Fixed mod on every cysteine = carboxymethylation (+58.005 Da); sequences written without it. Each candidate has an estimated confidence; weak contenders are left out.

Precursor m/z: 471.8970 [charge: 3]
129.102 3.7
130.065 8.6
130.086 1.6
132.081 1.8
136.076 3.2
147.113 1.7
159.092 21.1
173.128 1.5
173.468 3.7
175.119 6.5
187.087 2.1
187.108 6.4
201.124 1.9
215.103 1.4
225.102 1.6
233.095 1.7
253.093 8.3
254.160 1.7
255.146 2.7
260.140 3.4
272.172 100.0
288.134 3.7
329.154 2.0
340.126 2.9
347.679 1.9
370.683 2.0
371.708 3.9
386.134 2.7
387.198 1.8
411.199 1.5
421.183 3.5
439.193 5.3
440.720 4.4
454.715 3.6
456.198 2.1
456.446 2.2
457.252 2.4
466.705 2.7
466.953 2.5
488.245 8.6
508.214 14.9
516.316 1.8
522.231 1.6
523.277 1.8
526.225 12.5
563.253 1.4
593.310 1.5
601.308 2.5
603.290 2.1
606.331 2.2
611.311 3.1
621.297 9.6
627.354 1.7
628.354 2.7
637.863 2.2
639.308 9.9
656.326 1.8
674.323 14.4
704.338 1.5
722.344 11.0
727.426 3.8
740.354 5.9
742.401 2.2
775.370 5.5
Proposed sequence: HDSVSLTWTDPR
Confidence: 0.99
Next best: nothing close
Chemical formula: C61H92N18O21; Calculated mass: 1412.6684 Da; Error: +0.5 ppm; Matched intensity: 76%; Bonds covered: 10 of 11; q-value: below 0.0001; Precursor neutral mass: 1412.669 Da; Order not fixed by the main ion series: H1-D2
What each peak is:
- imm W, 159.092
- internal SL-CO, 173.128
- y1, 175.119
- internal SV, 187.108
- internal SL, 201.124
- a2, 225.102
- b2, 253.093
- y2-H2O, 254.160
- y2-NH3, 255.146
- internal TW-CO, 260.140
- y2, 272.172
- internal TW, 288.134
- y5-NH3^2, 329.154
- b3, 340.126
- b7^2, 370.683
- y3, 387.198
- a4, 411.199
- b4-H2O, 421.183
- b4, 439.193
- b8-H2O^2, 454.715
- y4, 488.245
- b5-H2O, 508.214
- b5, 526.225
- a6, 611.311
- b6-H2O, 621.297
- b6, 639.308
- y5, 674.323
- b7-H2O, 722.344
- b7, 740.354
- y6, 775.370

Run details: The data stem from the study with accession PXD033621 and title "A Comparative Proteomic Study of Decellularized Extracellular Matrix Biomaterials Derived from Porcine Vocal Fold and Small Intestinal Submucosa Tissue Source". Sample from Sus scrofa. The enzyme used for digestion was trypsin. Instrument for these spectra: Orbitrap Fusion.